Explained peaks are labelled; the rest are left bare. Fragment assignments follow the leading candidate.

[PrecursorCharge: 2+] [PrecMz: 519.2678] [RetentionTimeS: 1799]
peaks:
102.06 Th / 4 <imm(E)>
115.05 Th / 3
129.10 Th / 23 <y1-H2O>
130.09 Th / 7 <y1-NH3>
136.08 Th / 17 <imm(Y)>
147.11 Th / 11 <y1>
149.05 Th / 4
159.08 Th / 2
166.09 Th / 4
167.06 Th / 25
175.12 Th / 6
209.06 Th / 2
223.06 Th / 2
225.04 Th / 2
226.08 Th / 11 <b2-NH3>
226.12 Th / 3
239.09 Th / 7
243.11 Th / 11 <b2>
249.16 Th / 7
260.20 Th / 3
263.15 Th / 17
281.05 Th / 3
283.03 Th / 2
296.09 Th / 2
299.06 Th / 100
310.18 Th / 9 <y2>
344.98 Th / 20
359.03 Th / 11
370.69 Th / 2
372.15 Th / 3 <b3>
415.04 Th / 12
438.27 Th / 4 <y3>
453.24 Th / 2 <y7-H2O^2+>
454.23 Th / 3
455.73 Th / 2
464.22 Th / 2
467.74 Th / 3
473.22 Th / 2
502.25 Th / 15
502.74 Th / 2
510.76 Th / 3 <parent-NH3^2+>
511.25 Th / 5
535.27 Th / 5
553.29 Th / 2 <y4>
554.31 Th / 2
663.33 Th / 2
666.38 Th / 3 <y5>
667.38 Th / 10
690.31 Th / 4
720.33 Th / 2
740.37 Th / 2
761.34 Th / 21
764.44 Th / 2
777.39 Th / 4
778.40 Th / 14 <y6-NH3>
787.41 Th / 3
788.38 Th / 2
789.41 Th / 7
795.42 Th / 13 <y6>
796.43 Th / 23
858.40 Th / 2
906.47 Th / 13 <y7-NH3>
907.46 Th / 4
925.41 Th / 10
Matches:
- NQELDKYK (confidence 99%)
Error: +2.0 ppm
Cleavages seen: 6 of 7
Taxon: Drosophila melanogaster
Measured neutral mass: 1036.521 Da

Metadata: Origin (species): Drosophila melanogaster. The sample: strain: w1118; material: sperm from seminal vesicles; time: 7 days old; medium: cornmeal medium. Peptides were generated by digestion with trypsin. These spectra were measured on Q Exactive.